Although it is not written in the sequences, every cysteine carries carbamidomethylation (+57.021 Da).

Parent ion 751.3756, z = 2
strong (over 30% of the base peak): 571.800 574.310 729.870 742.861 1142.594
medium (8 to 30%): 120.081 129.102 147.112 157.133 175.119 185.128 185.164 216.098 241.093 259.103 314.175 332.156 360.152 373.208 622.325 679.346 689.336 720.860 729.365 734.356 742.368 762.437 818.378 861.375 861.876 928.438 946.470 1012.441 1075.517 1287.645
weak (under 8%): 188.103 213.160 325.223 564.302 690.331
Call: (carb)-TNTPVKEDWNVR [99%]
Calculated mass: 1500.7321 Da
Cleavages seen: 8 of 11
Taxon: Homo sapiens
Observed mass: 1500.737 Da
Residues the ladder does not order: P4-V5, W9-V11
What each peak is: 175.119 is y1; 574.310 is y4; 689.336 is y5; 818.378 is y6; 946.470 is y7; 1142.594 is y9; 571.800 is y9^2; 622.325 is y10^2; 679.346 is y11^2; 259.103 is b2; 360.152 is b3; 928.438 is b8; 241.093 is b2-H2O; 332.156 is a3; 742.368 is prec-H2O^2; 742.861 is prec-NH3^2; 188.103 is internal-NT-CO; 216.098 is internal-NT; 325.223 is internal-PVK

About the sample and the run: The sample was taken from Homo sapiens. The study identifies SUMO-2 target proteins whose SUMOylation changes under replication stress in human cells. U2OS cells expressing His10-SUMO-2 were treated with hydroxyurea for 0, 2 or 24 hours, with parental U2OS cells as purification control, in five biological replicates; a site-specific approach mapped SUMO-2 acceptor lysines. Sample details: strain: U2OS; treatment: hydroxyurea; time: 2 h; extract: His10-SUMO-2 conjugate purification (denaturing). Proteins were proteolysed with trypsin. The experiment used HCD for fragmentation.